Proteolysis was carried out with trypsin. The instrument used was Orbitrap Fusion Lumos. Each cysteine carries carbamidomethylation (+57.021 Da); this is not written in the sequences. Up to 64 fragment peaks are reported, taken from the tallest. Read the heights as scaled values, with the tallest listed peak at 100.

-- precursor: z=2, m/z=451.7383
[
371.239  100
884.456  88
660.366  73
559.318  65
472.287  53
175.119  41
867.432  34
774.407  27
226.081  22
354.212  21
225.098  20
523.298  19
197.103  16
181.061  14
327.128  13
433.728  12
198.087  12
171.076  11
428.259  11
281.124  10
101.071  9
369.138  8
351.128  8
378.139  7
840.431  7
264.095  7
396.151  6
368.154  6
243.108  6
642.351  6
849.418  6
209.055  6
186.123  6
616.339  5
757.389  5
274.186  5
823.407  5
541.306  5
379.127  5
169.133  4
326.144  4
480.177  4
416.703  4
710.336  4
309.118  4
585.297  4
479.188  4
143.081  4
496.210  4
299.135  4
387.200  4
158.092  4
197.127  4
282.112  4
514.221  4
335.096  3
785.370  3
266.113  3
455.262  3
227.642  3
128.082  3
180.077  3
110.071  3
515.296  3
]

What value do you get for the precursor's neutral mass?
The neutral mass is 901.462 Da, from (m/z − 1.00728) × 2.

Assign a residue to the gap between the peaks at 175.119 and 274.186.
The two peaks differ by 99.067; this matches valine (V), residue mass 99.068.

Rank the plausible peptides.
QNTSTPVR
Match confidence: firm
Other contenders: none close

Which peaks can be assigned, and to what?
m/z 101.071: a1
m/z 158.092: y1-NH3
m/z 169.133: PV-CO internal
m/z 175.119: y1
m/z 197.127: PV internal
m/z 225.098: b2-H2O
m/z 226.081: b2-NH3
m/z 227.642: y4-H2O²⁺
m/z 243.108: b2
m/z 274.186: y2
m/z 326.144: b3-H2O
m/z 327.128: b3-NH3
m/z 354.212: y3-NH3
m/z 371.239: y3
m/z 455.262: y4-NH3
m/z 472.287: y4
m/z 514.221: b5-H2O
m/z 541.306: y5-H2O
m/z 559.318: y5
m/z 642.351: y6-H2O
m/z 660.366: y6
m/z 757.389: y7-NH3
m/z 774.407: y7

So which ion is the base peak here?
m/z 371.239 represents y3, namely the last 3 residues (PVR), charge 1+.

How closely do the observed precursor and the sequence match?
Since the calculated m/z is 451.7381, the error works out to +0.3 ppm.